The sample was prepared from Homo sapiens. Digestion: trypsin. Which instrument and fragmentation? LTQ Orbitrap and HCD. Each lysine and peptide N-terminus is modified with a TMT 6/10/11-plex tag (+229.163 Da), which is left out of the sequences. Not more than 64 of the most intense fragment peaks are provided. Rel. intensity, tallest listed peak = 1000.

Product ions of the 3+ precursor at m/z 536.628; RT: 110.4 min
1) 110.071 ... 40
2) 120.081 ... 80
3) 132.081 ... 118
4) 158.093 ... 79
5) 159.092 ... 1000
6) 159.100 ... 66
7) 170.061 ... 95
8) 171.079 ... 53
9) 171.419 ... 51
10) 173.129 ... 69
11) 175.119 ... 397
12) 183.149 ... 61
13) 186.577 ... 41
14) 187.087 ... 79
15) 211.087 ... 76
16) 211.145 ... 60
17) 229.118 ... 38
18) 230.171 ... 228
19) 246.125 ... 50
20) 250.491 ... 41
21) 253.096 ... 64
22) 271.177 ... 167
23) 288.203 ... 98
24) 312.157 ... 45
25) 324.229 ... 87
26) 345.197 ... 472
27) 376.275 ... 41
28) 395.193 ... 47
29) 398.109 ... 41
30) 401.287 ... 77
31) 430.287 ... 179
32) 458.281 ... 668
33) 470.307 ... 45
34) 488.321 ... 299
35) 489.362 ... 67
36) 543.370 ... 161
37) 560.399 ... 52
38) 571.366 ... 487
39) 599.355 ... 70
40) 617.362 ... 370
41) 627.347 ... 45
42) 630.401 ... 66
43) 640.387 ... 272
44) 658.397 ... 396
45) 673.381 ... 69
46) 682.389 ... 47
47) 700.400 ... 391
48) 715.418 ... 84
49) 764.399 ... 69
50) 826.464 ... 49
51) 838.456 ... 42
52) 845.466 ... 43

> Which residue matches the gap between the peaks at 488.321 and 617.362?
The peaks are 129.041 apart, matching glutamate (E) with residue mass 129.043.

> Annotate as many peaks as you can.
  159.09 Imm-W
  458.28 b2+
  571.37 b3+
  345.20 b1+
  175.12 y1+
  658.40 b4+
  700.40 y6-CH4SO+
  617.36 y5+
  488.32 y4+
  640.39 b4-H2O+
  230.17 whole tag
  430.29 a2+
  271.18 y2-NH3+
  543.37 a3+
  288.20 y2+
  158.09 y1-NH3+
  401.29 y3+
  599.36 y5-H2O+
  764.40 y6+
  630.40 a4+
  826.46 b5-H2O+
  470.31 y4-H2O+

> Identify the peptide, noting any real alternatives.
1. DLLSWM(ox)ESIIR | 99%

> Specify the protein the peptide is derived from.
Spectrin beta chain, erythrocytic (SPTB, P11277), residues 1914 to 1924.